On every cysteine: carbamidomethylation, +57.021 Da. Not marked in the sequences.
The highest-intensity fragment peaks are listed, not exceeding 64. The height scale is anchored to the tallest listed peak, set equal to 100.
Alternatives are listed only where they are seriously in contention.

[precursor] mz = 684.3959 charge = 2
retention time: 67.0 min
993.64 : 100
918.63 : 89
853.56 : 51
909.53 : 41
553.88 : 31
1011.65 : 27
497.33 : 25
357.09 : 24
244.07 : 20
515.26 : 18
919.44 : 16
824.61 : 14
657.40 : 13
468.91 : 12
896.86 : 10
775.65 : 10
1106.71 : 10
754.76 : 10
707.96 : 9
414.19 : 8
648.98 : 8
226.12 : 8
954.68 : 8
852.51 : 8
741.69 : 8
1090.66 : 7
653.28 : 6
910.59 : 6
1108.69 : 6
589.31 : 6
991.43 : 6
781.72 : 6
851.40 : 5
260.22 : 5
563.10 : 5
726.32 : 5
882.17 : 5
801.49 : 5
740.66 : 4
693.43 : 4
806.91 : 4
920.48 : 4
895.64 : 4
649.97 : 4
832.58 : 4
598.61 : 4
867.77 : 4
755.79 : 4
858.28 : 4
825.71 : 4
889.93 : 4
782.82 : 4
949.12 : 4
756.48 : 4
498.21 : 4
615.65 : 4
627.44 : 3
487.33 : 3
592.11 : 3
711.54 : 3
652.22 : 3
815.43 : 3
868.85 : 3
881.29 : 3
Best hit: [Formyl]-GSALGTPVNLAVLK, probability 70% / GS[Formyl]ALGTPVNLAVLK, probability 20%
Observed mass: 1366.777 Da
Peak identities (first sequence): b3-H2O+ 226.12; b3+ 244.07; y2+ 260.22; b4+ 357.09; b5+ 414.19; y9-H2O++ 468.91; a6+ 487.33; b6-H2O+ or y10-H2O++ 497.33; b6+ 515.26; y11-H2O++ 553.88; y6+ 657.40; b8-H2O+ 693.43; y7+ 756.48; y8+ 853.56; y9+ 954.68; b11-H2O+ 991.43; y10-H2O+ 993.64; y10+ 1011.65; b12-H2O+ 1090.66; y11-H2O+ 1106.71; b12+ 1108.69

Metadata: Species in the dataset: Mus musculus and Rattus norvegicus. The sample: method: Orbitrap Elite, nanoLC-MS/MS, CID top-10, positive; genotype: wild type; treatment: affinity purification with anti-GluA1-4 antibody mix. Proteins were cut into peptides with trypsin. Note that fragmentation was by CID. Fragment masses are of low resolution, good to about 0.5 m/z.